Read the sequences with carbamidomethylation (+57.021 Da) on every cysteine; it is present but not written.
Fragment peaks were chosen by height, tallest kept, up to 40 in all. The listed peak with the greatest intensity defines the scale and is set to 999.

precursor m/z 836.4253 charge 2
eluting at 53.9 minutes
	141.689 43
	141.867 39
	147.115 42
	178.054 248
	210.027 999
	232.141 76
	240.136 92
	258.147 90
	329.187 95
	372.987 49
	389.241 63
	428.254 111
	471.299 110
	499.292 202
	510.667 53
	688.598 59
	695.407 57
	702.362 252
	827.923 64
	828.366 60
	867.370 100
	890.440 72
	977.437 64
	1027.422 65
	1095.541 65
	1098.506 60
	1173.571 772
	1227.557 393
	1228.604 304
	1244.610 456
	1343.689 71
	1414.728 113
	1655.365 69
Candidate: KEAVAPVQEESDLEK - near certain
Formula: C71H118N18O28
Theoretical neutral mass: 1670.8363 Da
Share of listed intensity explained: 52%
Backbone bonds with an ion: 7 of 14
Taxon: Homo sapiens
Precursor neutral mass: 1670.836 Da
Order taken from the database: K1-E2, P6-V7, Q8-D12, L13-E14
Matched peaks:
y_1	147.115
b_2-H2O	240.136
b_2	258.147
b_3	329.187
y_3	389.241
b_4	428.254
a_5	471.299
b_5	499.292
b_7	695.407
parent-NH3^2	827.923
y_8	977.437
y_10	1173.571
y_11-NH3	1227.557
y_11	1244.610
y_12	1343.689
y_13	1414.728

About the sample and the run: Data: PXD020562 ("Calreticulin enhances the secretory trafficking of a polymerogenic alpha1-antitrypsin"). This sample is of Homo sapiens origin. Sample details: strain: Huh7.5; material: hepatoma cells; treatment: transfected with eYFP-ATZ; extract: GFP-Trap pull-down of eYFP-ATZ. Digestion was done with trypsin. The method of fragmentation was HCD.